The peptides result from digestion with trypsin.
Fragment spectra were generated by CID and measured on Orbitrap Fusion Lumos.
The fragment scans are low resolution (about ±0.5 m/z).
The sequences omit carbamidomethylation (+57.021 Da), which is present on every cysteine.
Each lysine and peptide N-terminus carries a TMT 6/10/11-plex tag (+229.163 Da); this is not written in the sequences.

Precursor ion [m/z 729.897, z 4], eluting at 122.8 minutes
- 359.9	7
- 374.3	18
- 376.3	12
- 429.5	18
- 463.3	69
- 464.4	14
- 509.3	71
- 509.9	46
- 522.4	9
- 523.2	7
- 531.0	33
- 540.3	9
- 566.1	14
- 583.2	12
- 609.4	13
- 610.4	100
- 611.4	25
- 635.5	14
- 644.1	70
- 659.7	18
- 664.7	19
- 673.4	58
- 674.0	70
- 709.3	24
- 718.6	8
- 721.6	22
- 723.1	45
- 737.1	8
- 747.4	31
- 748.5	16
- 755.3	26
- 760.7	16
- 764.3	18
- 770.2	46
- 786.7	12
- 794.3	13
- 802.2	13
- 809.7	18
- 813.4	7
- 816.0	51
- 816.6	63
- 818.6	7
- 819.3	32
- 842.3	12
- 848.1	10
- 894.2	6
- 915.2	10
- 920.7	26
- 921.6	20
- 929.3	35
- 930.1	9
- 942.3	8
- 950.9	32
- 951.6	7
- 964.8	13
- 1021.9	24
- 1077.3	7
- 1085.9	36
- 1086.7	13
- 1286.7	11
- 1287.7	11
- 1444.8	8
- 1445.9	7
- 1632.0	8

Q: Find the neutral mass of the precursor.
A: 2915.559 Da, where the mass equals 4 times (m/z − 1.00728).

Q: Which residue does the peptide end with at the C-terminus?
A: Lysine (K)

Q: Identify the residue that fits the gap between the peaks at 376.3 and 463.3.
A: With a residue mass of 87.0, serine (S) matches the gap of 87.0.

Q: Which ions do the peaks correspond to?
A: 376.3 y1 +K, 463.3 y2 +S, 610.4 y3 +F, 747.4 y4 +H, 374.3 y4^2+, 531.0 y7^2+ +ANQ, 1286.7 y9 +PE, 644.1 y9^2+, 737.1 y10^2+ +W, 786.7 y11^2+ +V, 894.2 y13^2+ +SQ, 950.9 y14^2+ +L, 718.6 b2 +MK, 359.9 b2^2+, 509.3 b5^2+ +PSD, 566.1 b6^2+ +L, 609.4 b7^2+ +S, 673.4 b8^2+ +Q, 1444.8 b9 +V, 723.1 b9^2+, 816.0 b10^2+ +W, 929.3 b12^2+ +PE, 964.8 b13^2+ +A, 1021.9 b14^2+ +N, 1085.9 b15^2+ +Q, 770.2 b16^3+ +H, 848.1 b18^3+ +FS, 464.4 y2 isotope, 611.4 y3 isotope, 748.5 y4 isotope, 1287.7 y9 isotope, 1445.9 b9 isotope

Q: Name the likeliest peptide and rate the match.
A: MKPSDLSQVWPEANQHFSK 99%

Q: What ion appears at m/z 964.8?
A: The ion observed at m/z 964.8 is b13^2+. It represents the first 13 residues (MKPSDLSQVWPEA), charge 2+.

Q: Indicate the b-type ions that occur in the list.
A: b2, b5, b6, b7, b8, b9, b10, b12, b13, b14, b15, b16 and b18.